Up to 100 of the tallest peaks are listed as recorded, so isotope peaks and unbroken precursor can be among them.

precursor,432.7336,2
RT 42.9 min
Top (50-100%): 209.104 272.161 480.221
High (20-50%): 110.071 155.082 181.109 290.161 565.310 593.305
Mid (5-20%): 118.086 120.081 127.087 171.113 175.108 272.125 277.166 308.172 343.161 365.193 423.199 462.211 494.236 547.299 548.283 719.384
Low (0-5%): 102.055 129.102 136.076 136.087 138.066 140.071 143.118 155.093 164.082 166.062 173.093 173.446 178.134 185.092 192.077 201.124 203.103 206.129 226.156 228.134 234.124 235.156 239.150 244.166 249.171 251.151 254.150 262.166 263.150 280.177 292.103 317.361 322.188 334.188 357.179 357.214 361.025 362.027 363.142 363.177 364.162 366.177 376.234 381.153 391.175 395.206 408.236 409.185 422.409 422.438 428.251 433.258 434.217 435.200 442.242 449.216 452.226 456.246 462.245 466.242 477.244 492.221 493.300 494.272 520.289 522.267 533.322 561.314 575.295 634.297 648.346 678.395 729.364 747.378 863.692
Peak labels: imm. H (110.071), y(1) (118.086), internal-PG-CO (127.087), internal-AV-CO (143.118), internal-PG (155.082), internal-AV (171.113), y(2) (175.108), a(2) (181.109), b(2) (209.104), internal-AVG (228.134), y(3)-H2O (254.150), internal-VGD (272.125), y(3) (272.161), a(3) (280.177), b(3)-H2O (290.161), b(3) (308.172), internal-AVGD (343.161), b(4) (365.193), a(5) (452.226), b(5)-H2O (462.211), b(5) (480.221), a(6) (565.310), b(6)-H2O (575.295), b(6) (593.305), a(8) (719.384), b(8)-H2O (729.364), b(8) (747.378)
First choice: HAVGDIPGV [confident]
Molecular formula: C38H61N11O12; Monoisotopic mass: 863.4501 Da; Precursor mass error: +2.9 ppm; Backbone bonds with an ion: 7 of 8; Protein: Small ribosomal subunit protein uS12 (RPS23, P62266); Protein positions: 110-118; Protein's organism: Homo sapiens; Precursor neutral mass: 863.453 Da; Residues the ladder does not order: H1-A2

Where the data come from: Taxon: Homo sapiens. Keep in mind that nobody digested this sample with a protease before measuring it. The mass spectrometer used for acquisition was Orbitrap Fusion.